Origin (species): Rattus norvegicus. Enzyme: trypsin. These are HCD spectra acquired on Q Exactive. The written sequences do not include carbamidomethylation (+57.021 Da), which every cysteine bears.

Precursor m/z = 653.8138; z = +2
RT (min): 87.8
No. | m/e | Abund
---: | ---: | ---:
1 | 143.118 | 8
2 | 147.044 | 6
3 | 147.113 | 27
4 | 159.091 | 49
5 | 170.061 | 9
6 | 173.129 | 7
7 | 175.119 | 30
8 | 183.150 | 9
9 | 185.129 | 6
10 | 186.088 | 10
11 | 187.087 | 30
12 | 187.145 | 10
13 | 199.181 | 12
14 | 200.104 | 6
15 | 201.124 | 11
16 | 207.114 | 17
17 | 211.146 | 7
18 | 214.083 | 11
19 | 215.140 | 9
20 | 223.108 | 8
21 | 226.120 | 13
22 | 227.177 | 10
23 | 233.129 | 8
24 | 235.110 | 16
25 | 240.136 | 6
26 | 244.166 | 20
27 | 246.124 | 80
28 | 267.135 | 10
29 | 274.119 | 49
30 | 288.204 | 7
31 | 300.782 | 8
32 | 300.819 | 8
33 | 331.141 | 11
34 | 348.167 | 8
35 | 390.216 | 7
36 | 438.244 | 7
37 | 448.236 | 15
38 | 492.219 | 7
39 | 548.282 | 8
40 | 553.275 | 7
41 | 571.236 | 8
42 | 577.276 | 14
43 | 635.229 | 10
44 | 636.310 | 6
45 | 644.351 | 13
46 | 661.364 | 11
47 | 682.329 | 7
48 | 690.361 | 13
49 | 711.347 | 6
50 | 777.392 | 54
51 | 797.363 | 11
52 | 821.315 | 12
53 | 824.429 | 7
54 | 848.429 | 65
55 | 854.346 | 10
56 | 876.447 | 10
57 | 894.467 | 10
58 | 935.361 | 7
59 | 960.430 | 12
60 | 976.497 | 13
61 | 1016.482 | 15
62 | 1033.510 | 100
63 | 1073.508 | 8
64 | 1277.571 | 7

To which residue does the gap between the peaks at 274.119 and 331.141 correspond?
A residue mass of 57.021, that of glycine (G), matches the observed gap of 57.022.

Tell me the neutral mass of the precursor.
1305.613 Da = 2 × (m/z − 1.00728).

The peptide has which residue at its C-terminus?
Arginine, i.e. R.

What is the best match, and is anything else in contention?
#1 SWGQASLECLR (prob. 99%)

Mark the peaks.
  159.091 imm(W)
  173.129 int. SL-CO
  175.119 y1
  186.088 int. GQ
  200.104 int. QA
  201.124 int. SL
  246.124 a2
  274.119 b2
  288.204 y2
  331.141 b3
  448.236 y3
  577.276 y4
  690.361 y5
  777.392 y6
  848.429 y7
  976.497 y8
  1016.482 y9-NH3
  1033.510 y9

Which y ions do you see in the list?
y1, y2, y3, y4, y5, y6, y7, y8 and y9.